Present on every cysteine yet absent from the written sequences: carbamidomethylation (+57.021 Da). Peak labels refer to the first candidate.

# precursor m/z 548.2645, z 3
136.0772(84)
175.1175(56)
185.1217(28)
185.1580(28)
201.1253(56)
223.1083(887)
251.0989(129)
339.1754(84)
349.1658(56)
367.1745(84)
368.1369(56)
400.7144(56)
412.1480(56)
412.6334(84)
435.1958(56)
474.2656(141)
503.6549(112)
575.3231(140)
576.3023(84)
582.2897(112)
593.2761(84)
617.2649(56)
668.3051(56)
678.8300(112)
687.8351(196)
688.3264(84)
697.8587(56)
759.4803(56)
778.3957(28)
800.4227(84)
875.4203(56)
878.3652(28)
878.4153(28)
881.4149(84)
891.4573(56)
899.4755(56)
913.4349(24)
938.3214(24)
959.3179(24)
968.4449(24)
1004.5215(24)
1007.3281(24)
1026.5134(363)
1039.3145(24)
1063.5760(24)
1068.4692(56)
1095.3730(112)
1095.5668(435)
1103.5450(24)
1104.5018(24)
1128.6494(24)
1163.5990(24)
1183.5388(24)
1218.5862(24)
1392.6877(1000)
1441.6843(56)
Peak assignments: y1 (175.1175), y4 (474.2656), y7 (800.4227), y7^2+ (400.7144), y9 (1026.5134), y10^2+ (582.2897), y13 (1392.6877), b2 (251.0989), b6 (617.2649), b10 (1068.4692), y13-H2O^2+ (687.8351), y13-NH3^2+ (688.3264), a2 (223.1083), internal-AHPE (435.1958), immonium Y (136.0772)
Candidate: SYGTAHPEPQTAIDR - 99%
Modifications: none; Molecular formula: C70H107N21O25; Theoretical neutral mass: 1641.7747 Da; Precursor mass error: -1.8 ppm; Share of listed intensity explained: 57%; Bond coverage: 7 of 14; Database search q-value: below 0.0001; Precursor neutral mass: 1641.772 Da; Order not shown by the fragments: S1-Y2, G3-A5, P7-E8, P9-Q10, A12-D14

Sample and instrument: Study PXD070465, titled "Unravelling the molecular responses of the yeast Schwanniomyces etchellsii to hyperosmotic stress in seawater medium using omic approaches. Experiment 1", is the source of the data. Enzyme: trypsin. Acquired on TripleTOF 6600+.